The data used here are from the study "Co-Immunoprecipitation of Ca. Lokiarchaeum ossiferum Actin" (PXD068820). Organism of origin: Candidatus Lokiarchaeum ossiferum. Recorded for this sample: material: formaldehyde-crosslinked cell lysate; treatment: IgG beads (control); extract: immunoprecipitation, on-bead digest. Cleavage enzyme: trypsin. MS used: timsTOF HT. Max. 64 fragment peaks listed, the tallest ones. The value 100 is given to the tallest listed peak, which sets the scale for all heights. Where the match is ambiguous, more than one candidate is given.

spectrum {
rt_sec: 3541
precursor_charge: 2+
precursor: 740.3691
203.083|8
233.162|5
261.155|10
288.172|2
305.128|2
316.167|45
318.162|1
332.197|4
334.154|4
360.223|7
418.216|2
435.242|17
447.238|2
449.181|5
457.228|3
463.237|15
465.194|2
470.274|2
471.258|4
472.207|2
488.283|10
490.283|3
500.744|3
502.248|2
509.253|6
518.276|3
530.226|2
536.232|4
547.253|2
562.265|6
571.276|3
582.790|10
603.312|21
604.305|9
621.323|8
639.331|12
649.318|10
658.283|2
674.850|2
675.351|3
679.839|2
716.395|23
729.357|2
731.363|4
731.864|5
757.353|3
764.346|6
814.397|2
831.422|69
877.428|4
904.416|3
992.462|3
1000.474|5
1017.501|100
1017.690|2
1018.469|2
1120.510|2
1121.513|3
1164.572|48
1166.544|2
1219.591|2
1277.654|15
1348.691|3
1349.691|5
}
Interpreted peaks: 261.16 y2 +NK, 360.22 y3 +V, 488.28 y4 +Q, 603.31 y5 +D, 716.40 y6 +L, 831.42 y7 +D, 1017.50 y8 +W, 509.25 y8(2+), 1164.57 y9 +F, 582.79 y9(2+), 1277.65 y10 +L, 639.33 y10(2+), 1348.69 y11 +A, 674.85 y11(2+), 203.08 b2 +MA, 316.17 b3 +L, 463.24 b4 +F, 649.32 b5 +W, 764.35 b6 +D, 877.43 b7 +L, 992.46 b8 +D, 1120.51 b9 +Q, 1219.59 b10 +V, 470.27 y4-H2O, 471.26 y4-NH3, 814.40 y7-NH3, 1000.47 y8-NH3, 500.74 y8-NH3(2+), 288.17 a3, 435.24 a4, 621.32 a5, 731.36 precursor-H2O(2+), 731.86 precursor-NH3(2+), 332.20 int ALF, 334.15 int FW, 447.24 int LFW, 449.18 int FWD, 472.21 int DLDQ, 518.28 int ALFW, 530.23 int WDLD, 562.27 int LFWD, 1121.51 b9 13C, 1349.69 y11 13C
Suggested sequence: MALFWDLDQVNK [99%]
Calculated monoisotopic mass: 1478.7228 Da
Matched intensity: 90%
Precursor neutral mass: 1478.724 Da